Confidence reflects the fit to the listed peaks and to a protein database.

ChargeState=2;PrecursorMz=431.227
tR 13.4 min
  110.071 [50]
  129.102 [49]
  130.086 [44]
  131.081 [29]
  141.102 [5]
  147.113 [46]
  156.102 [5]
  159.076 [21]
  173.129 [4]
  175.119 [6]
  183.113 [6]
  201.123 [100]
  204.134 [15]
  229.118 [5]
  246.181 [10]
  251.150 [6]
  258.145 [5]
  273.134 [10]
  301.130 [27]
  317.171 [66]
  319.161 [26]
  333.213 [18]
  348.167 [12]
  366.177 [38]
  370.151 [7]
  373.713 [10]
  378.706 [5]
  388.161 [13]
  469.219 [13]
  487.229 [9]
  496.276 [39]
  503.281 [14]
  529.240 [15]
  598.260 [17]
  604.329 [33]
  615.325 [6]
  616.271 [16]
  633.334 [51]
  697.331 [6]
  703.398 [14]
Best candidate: DIHYSVK - 0.99
Mods: none | Formula: C39H60N10O12 | Calculated mass: 860.4392 Da | Share of listed intensity explained: 77% | Bond coverage: 6 of 6 | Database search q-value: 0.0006 | Source protein: Ribosome maturation protein SBDS (SBDS, Q9Y3A5) | Residues: 139-145 | Taxon: Homo sapiens | Observed mass: 860.439 Da | Residues the ladder does not order: none
Annotation:
201.123 a2
317.171 y5^2
633.334 y5
110.071 imm(H)
129.102 y1-H2O
147.113 y1
130.086 y1-NH3
496.276 y4
366.177 b3
301.130 internal-HY
333.213 y3
598.260 b5-H2O
616.271 b5
529.240 b4
388.161 internal-HYS
348.167 b3-H2O
273.134 internal-HY-CO
246.181 y2
373.713 y6^2
487.229 internal-HYSV
370.151 internal-HYS-H2O
615.325 y5-H2O
251.150 internal-IH
697.331 b6-H2O
229.118 b2

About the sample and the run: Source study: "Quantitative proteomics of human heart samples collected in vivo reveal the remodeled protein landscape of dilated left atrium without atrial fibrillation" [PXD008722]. The specimen is from Homo sapiens. Experimental condition: material: right atrium biopsy; clinical group: mitral valve regurgitation; fraction: 7. Protease: trypsin. Measured on Q Exactive (HCD).